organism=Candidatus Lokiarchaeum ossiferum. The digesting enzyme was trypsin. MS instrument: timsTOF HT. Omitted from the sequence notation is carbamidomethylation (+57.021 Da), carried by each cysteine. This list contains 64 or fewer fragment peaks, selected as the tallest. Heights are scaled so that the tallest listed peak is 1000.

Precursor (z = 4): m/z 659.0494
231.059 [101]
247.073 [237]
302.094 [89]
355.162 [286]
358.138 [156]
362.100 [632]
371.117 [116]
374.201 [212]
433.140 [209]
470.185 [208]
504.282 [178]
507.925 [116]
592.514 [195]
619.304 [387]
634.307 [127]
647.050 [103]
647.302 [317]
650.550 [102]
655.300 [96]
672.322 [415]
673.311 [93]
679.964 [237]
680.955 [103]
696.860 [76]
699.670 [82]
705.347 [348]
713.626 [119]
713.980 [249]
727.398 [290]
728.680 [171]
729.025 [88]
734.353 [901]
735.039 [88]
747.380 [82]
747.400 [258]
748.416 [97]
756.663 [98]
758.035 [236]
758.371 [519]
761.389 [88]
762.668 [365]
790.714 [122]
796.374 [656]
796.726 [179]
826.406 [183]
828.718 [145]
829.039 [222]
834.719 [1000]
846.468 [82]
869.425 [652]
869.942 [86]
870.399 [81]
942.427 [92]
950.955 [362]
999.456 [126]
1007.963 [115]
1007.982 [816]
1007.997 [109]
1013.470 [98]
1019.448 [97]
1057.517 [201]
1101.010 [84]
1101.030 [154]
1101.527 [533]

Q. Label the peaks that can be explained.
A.
247.073 → b2
362.100 → b3
374.201 → y6++
433.140 → b4
504.282 → y4
507.925 → y12+++
619.304 → y5
634.307 → y15+++
672.322 → y16+++
696.860 → y11++
705.347 → y17+++
734.353 → y18+++
747.400 → y6
758.035 → y19+++
758.371 → y19+++ iso1
761.389 → y12++
796.374 → y20+++
834.719 → y21+++
846.468 → y7
869.425 → y14++
950.955 → y15++
999.456 → y16-NH3++
1007.982 → y16++
1057.517 → y17++
1101.030 → y18++

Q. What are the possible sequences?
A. MDDASVNYSEERFNEVKDEVTR (confident)

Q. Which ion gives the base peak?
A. The peak at m/z 834.719 belongs to y21+++, i.e. the last 21 residues (DDASVNYSEERFNEVKDEVTR), charge 3+.

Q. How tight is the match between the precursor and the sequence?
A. The theoretical m/z is 659.0501, which gives an error of -1.0 ppm.

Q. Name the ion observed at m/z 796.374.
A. It is y20+++ at m/z 796.374: the last 20 residues (DASVNYSEERFNEVKDEVTR), charge 3+.

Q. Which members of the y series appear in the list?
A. y4, y5, y6, y7, y11, y12, y14, y15, y16, y17, y18, y19, y20 and y21.